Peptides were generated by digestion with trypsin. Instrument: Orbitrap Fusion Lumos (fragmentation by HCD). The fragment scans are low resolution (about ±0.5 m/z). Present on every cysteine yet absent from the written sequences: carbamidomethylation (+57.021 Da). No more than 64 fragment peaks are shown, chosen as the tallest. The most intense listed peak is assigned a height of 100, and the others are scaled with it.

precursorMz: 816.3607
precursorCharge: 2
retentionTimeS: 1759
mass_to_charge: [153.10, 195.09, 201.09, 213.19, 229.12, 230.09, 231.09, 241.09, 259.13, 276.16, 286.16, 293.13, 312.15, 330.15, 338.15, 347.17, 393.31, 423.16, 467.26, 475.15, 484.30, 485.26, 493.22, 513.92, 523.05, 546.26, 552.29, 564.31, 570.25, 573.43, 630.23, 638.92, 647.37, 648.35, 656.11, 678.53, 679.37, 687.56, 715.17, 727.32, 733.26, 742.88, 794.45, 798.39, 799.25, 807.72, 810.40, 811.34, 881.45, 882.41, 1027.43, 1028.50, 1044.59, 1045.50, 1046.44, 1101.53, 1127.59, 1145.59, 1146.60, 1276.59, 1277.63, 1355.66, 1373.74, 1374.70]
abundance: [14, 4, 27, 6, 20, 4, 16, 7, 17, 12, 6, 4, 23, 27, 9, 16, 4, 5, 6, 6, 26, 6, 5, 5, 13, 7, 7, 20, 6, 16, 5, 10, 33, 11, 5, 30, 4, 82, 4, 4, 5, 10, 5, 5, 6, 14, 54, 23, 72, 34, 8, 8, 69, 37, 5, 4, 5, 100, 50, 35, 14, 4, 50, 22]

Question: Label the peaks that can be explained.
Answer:
- 276.16: y2 +TR
- 347.17: y3 +A
- 484.30: y4 +H
- 647.37: y5 +Y
- 810.40: y6 +Y
- 881.45: y7 +A
- 1044.59: y8 +Y
- 523.05: y8(2+)
- 1145.59: y9 +T
- 573.43: y9(2+)
- 1276.59: y10 +M
- 638.92: y10(2+)
- 1373.74: y11 +P
- 687.56: y11(2+)
- 259.13: b2 +EE
- 330.15: y3-NH3
- 467.26: y4-NH3
- 1027.43: y8-NH3
- 513.92: y8-H2O(2+)
- 1127.59: y9-H2O
- 564.31: y9-H2O(2+)
- 1355.66: y11-H2O
- 678.53: y11-H2O(2+)
- 742.88: y12-H2O(2+)
- 241.09: b2-H2O
- 338.15: b3-H2O
- 570.25: b5-H2O
- 733.26: b6-H2O
- 231.09: a2
- 794.45: a7
- 807.72: parent-H2O(2+)
- 485.26: y4 iso1
- 648.35: y5 iso1
- 811.34: y6 iso1
- 882.41: y7 iso1
- 1045.50: y8 iso1
- 1146.60: y9 iso1
- 1277.63: y10 iso1
- 1374.70: y11 iso1

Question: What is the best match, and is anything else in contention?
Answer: EEPMTYAYYHATR, confident

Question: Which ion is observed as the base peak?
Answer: That peak, m/z 1145.59, is y9: the last 9 residues (TYAYYHATR), charge 1+.

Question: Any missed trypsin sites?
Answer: No, none.